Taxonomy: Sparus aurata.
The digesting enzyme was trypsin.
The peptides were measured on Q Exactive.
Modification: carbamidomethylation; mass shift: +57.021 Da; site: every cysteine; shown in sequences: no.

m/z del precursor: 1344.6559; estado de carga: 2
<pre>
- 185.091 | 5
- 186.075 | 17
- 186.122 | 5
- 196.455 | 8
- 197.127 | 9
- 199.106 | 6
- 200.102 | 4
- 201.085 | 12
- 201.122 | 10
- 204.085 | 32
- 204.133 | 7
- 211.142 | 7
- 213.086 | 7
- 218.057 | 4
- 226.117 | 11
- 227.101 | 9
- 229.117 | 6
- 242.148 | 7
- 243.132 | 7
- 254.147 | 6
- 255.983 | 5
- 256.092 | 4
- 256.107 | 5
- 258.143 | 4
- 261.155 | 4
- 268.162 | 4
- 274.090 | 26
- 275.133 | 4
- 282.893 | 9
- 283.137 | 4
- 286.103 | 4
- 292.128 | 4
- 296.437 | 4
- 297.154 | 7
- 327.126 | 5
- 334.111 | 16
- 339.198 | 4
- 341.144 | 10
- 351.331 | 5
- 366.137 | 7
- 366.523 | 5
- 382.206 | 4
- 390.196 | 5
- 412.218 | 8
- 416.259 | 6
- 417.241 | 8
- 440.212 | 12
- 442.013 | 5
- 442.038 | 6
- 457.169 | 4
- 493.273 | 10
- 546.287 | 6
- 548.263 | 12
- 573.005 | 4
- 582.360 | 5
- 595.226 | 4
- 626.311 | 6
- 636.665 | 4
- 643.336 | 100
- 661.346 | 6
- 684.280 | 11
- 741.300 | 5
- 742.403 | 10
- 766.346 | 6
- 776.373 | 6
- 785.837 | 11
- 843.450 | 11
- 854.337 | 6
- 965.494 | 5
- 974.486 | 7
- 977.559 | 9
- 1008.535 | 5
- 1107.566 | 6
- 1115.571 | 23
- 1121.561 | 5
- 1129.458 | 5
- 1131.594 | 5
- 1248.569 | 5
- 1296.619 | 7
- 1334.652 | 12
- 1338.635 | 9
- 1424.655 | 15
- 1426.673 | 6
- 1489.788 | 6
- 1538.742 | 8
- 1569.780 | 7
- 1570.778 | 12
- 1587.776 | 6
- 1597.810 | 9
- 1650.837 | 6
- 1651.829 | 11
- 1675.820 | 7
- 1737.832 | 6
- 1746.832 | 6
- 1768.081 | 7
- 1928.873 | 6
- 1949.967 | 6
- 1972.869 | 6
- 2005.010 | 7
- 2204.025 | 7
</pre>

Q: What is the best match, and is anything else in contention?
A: AEEEPGAGPLSLLSDTFMTVPENVGK
Probability: 99%

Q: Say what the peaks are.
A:
y2 204.13
y4 417.24
y5 546.29
y6 643.34
y7 742.40
y8 843.45
y9 974.49
y10 1121.56
y13 1424.66
y15 1650.84
y16 1737.83
y19 2005.01
y22²⁺ 1115.57
b2 201.09
b7 684.28
b8 741.30
y2-H2O 186.12
y6-NH3 626.31
y18-H2O²⁺ 965.49
b6-H2O 595.23
b19-H2O 1928.87
PGA internal 226.12
GPL internal 268.16
PGAG internal 283.14
AGPL internal 339.20
PEN internal 341.14
VPEN internal 440.21
PGAGPL internal 493.27
y15 M+1 1651.83

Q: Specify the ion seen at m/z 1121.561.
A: The ion y10 gives the peak at m/z 1121.561; it corresponds to the last 10 residues (FMTVPENVGK), charge 1+.